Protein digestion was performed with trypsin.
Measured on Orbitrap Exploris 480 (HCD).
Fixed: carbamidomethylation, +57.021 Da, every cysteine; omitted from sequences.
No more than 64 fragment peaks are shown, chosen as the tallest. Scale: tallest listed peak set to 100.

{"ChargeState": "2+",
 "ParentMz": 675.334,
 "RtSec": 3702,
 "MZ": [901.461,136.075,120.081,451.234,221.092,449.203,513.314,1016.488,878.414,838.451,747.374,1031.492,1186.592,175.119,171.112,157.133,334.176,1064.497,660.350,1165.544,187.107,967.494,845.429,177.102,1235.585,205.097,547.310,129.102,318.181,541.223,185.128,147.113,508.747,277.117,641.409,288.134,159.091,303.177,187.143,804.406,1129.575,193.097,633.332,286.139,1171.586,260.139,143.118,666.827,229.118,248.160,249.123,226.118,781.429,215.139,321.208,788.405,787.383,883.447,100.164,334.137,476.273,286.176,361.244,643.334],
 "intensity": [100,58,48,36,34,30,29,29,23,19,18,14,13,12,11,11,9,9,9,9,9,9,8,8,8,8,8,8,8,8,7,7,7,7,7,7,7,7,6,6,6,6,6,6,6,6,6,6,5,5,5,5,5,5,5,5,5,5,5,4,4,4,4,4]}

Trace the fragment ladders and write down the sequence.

Neutral mass 1348.653 Da (precursor m/z 675.334, 2+).

In the y series, reading runs from the C-terminus and begins at water plus a proton (19.018):
y1 147.113: +128.095 = K
y2 248.160: +101.047 = T
y3 361.244: +113.084 = L/I
y4 476.273: +115.029 = D
y5 547.310: +71.037 = A
y7 804.406: +257.096 = tentatively C(+57.02) + P, or E + Q, order unknown
y8 901.461: +97.055 = P
y9 1016.488: +115.027 = D
y10 1129.575: +113.087 = L/I
y11 1186.592: +57.017 = G
From the last y ion to the whole peptide (MH+): 163.07 = Y

Series: b; read from: N-terminus; start: a proton (1.007):
b2 221.092: +220.085 = tentatively G + Y, order unknown
b3 334.176: +113.084 = L/I
b4 449.203: +115.027 = D

What the steps support is YGLDP(257.096 Da)ADLTK; they leave the rest open. Read L as L or I.

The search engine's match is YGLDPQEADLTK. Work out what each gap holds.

257.096 Da is QE, whose residues add up to 257.101.
The whole peptide comes to 1348.651 Da, against 1348.653 measured.

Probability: 99%
Peak labels: 129.102 (y1-H2O+), 136.075 (imm. Y), 143.118 (int GL-CO), 147.113 (y1+), 171.112 (int GL), 187.143 (int LT-CO), 193.097 (a2+), 215.139 (int LT), 221.092 (b2+), 226.118 (int PQ), 229.118 (int LD), 248.160 (y2+), 286.139 (int GLD), 334.176 (b3+), 361.244 (y3+), 449.203 (b4+), 451.234 (y8++), 476.273 (y4+), 508.747 (y9++), 541.223 (int PQEAD), 547.310 (y5+), 787.383 (y7-NH3+), 804.406 (y7+), 883.447 (y8-H2O+), 901.461 (y8+), 1016.488 (y9+), 1129.575 (y10+), 1186.592 (y11+)